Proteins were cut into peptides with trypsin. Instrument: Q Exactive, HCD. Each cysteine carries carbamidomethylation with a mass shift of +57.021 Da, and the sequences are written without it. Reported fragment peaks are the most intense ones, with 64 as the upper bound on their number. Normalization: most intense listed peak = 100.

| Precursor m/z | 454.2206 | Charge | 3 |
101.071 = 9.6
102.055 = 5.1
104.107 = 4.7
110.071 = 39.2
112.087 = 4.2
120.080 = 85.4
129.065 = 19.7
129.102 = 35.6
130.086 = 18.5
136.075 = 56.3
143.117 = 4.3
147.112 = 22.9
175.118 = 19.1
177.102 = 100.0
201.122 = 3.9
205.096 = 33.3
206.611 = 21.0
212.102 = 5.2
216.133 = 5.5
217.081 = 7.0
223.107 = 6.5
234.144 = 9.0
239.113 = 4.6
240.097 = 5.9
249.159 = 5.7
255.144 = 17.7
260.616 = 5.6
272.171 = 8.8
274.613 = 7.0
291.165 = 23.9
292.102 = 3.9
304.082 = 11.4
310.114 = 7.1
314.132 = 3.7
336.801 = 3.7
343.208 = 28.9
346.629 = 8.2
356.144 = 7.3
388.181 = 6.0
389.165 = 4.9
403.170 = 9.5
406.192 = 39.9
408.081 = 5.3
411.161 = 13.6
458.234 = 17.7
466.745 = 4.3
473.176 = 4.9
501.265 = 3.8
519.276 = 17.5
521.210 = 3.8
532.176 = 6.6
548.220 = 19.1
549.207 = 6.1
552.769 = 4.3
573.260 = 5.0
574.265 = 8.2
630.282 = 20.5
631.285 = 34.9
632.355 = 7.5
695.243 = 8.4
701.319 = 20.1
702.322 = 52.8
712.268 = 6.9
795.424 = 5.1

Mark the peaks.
{"101.071": "a1", "110.071": "imm(H)", "129.102": "y1-H2O", "130.086": "y1-NH3", "136.075": "imm(Y)", "147.112": "y1", "216.133": "y2-H2O", "234.144": "y2", "239.113": "b2-H2O", "240.097": "b2-NH3", "274.613": "b5-H2O++", "291.165": "y3", "310.114": "int(GDH)", "356.144": "b6-H2O++", "388.181": "y4-H2O", "389.165": "y4-NH3", "406.192": "y4", "411.161": "b4-H2O", "458.234": "y8-NH3++", "466.745": "y8++", "473.176": "int(GDHY)", "501.265": "y5-H2O", "519.276": "y5", "548.220": "b5-H2O", "549.207": "b5-NH3", "552.769": "y10++", "632.355": "y6", "712.268": "b6-NH3", "795.424": "y7"}

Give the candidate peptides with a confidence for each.
QQGDHYILN[Deamidated]GSK - confident, 99%

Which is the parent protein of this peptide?
Isobutyryl-CoA dehydrogenase, mitochondrial (Acad8, Q9D7B6), residues 176 to 187.

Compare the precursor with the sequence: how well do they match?
Expected m/z 454.2212; deviation -1.4 ppm.

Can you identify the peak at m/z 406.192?
Peak at m/z 406.192, assigned y4: the last 4 residues (NGSK), charge 1+.